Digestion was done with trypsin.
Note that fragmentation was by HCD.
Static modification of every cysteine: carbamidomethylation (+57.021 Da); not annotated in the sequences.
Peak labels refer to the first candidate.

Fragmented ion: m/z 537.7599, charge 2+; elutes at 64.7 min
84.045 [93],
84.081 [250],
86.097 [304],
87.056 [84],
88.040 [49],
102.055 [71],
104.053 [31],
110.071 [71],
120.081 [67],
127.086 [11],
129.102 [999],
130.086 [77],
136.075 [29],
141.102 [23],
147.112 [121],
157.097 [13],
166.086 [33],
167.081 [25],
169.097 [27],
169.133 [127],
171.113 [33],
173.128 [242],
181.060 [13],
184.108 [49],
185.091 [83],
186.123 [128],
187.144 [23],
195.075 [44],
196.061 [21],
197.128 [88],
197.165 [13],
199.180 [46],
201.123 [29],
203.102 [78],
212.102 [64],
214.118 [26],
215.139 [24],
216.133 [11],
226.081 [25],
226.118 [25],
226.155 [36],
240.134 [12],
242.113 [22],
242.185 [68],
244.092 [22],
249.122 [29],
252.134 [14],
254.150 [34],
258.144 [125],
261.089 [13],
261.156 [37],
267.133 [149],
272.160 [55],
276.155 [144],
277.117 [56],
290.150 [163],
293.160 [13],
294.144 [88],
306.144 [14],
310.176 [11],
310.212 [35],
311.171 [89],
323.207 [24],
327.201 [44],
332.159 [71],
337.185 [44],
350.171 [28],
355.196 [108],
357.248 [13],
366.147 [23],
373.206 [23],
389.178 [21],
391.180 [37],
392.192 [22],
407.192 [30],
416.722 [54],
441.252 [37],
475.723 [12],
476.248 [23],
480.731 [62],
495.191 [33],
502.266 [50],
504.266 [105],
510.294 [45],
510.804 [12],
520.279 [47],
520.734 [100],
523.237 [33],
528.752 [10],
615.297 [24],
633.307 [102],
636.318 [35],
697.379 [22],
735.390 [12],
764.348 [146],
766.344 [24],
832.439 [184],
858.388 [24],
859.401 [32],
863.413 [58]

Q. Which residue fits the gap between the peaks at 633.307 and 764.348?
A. Gap 131.041: methionine (M), residue mass 131.040.

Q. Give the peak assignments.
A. [(147.112, "y(1)"), (276.155, "y(2)"), (391.180, "y(3)"), (504.266, "y(4)"), (633.307, "y(5)"), (764.348, "y(6)"), (863.413, "y(7)"), (212.102, "b(2)"), (311.171, "b(3)"), (129.102, "y(1)-H2O"), (130.086, "y(1)-NH3"), (258.144, "y(2)-H2O"), (615.297, "y(5)-H2O"), (195.075, "b(2)-NH3"), (293.160, "b(3)-H2O"), (294.144, "b(3)-NH3"), (87.056, "a(1)"), (184.108, "a(2)"), (528.752, "prec-H2O(2+)"), (84.045, "immonium E-H2O"), (84.081, "immonium K-NH3"), (86.097, "immonium L/I"), (102.055, "immonium E"), (104.053, "immonium M")]

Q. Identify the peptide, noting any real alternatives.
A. NPVMELN(deam)EK
Posterior probability: 99%

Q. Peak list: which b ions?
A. b2 and b3.

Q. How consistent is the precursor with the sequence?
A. The error is -1.0 ppm, given a calculated m/z of 537.7604.

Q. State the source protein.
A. Spermatid perinuclear RNA-binding protein (STRBP, Q96SI9), residues 513 to 521; the same sequence is also encoded elsewhere (other genes: 1).